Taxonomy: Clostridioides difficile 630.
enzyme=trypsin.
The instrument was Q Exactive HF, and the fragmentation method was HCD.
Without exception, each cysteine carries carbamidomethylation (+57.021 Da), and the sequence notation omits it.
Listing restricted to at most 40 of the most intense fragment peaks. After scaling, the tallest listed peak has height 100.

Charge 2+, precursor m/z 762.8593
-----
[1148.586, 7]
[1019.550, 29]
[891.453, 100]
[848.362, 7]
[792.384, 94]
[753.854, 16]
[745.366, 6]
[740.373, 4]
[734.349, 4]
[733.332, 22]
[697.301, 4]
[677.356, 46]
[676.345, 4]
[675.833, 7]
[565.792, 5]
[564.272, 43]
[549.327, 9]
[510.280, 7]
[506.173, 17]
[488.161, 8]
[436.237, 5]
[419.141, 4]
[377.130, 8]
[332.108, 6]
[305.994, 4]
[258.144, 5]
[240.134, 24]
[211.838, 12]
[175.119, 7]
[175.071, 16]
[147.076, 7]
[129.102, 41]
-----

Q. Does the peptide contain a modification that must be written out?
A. Modifications to report: none.

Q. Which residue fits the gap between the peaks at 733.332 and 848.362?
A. The residue matching the gap of 115.030 is aspartate (D), residue mass 115.027.

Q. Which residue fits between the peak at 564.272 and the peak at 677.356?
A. Observed difference: 113.084. Matching residue: leucine or isoleucine (L/I). Residue mass: 113.084.

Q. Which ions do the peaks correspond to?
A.
| m/z | ion |
|---|---|
| 175.119 | y1 +R |
| 564.272 | y5 |
| 677.356 | y6 +I |
| 792.384 | y7 +D |
| 891.453 | y8 +V |
| 1019.550 | y9 +K |
| 510.280 | y9++ |
| 1148.586 | y10 +E |
| 675.833 | y12++ +SD |
| 175.071 | b2 +SS |
| 377.130 | b4 +SD |
| 506.173 | b5 +E |
| 733.332 | b7 +KV |
| 848.362 | b8 +D |
| 565.792 | y10-H2O++ |
| 488.161 | b5-H2O |
| 147.076 | a2 |
| 753.854 | precursor-H2O++ |
| 240.134 | int. EK-H2O |
| 258.144 | int. EK |
| 332.108 | int. SDE |
| 419.141 | int. SSDE |

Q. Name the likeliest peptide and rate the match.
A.
#1 SSSDEKVDISTNSR (99%)

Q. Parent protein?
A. Membrane protein (CD630_32280, Q17ZX3), residues 120 to 133.

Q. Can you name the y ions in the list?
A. y1, y5, y6, y7, y8, y9, y10 and y12.